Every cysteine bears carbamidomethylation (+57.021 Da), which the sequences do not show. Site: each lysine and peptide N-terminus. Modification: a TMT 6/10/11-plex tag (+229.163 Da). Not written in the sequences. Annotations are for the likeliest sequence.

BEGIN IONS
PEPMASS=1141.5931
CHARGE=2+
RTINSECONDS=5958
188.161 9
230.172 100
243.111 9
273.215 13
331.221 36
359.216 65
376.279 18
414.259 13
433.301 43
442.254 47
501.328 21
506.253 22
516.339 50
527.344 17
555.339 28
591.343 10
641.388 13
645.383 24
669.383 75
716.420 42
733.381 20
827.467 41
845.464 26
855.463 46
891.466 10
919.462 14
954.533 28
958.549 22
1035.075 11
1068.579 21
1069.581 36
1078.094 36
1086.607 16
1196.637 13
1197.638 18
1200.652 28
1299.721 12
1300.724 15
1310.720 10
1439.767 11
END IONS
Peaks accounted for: 376.279: y1+ +K | 433.301: y2+ +G | 359.216: b1+ +E | 506.253: b2+ +M[+15.9949] | 733.381: b4+ +IN | 919.462: b5+ +W | 516.339: y3-CH4SO+ | 645.383: y4-CH4SO+ | 716.420: y5-CH4SO+ | 845.464: y6-CH4SO+ | 958.549: y7-CH4SO+ | 1086.607: y8-CH4SO+ | 1200.652: y9-CH4SO+ | 1299.721: y10-CH4SO+ | 442.254: b2-CH4SO+ | 555.339: b3-CH4SO+ | 669.383: b4-CH4SO+ | 855.463: b5-CH4SO+ | 954.533: b6-CH4SO+ | 1068.579: b7-CH4SO+ | 1196.637: b8-CH4SO+ | 331.221: a1+ | 591.343: a3+ | 891.466: a5+ | 230.172: intact tag | 1197.638: b8-CH4SO+ M+1 | 1300.724: y10-CH4SO+ M+1
Ranking: {"EM[+15.9949]INWVNQLEAEM[+15.9949]GK": 0.90}
Mods: oxidation on M2 and oxidation on M13
Molecular formula: C93[13C]8H162N22[15N]2O31S2
Calculated monoisotopic mass: 2281.1488 Da
Matched intensity: 78%
Bond coverage: 6 of 14
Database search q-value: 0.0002
Source protein: Hydrogen:quinone oxidoreductase (Dhaf_2742, B8FWF6)
Order not fixed by the main ion series: I3-N4, V6-M13

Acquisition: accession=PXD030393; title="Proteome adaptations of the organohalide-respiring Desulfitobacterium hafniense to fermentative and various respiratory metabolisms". Sample from Desulfitobacterium hafniense DCB-2. The digest was prepared with trypsin. Measured on Orbitrap Fusion Lumos (HCD).